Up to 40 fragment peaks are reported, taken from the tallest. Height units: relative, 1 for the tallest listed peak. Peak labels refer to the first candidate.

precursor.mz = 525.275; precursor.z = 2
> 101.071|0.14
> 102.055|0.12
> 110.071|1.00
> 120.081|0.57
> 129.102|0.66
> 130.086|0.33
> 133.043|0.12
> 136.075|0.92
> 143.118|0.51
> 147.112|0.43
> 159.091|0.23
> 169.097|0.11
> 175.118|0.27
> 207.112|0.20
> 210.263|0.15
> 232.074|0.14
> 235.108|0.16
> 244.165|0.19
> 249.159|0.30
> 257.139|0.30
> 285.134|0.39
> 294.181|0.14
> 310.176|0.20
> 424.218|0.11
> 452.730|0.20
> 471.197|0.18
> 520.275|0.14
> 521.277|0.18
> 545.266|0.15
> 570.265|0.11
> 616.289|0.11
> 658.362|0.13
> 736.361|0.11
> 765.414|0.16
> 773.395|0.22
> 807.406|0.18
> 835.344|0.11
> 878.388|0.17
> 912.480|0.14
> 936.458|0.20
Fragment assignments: 110.071 = immonium H; 136.075 = immonium Y; 129.102 = y1-H2O; 120.081 = immonium F; 147.112 = y1; 285.134 = b2; 130.086 = y1-NH3; 257.139 = a2; 310.176 = y2; 765.414 = y6; 912.480 = y7; 102.055 = immonium E; 424.218 = y3
Candidate peptides:
1. HFIEVNYK - very high, 99%
Modifications: none
Molecular formula: C50H72N12O13
Monoisotopic mass: 1048.5342 Da
Matched intensity: 52%
Bonds covered: 5 of 7
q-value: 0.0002
Residues whose order the peaks leave open: I3-V5

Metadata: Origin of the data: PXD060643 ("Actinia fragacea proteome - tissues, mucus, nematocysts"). Sampled organism(s): Actinia fragacea. Protein digestion was performed with trypsin. MS used: Q Exactive HF.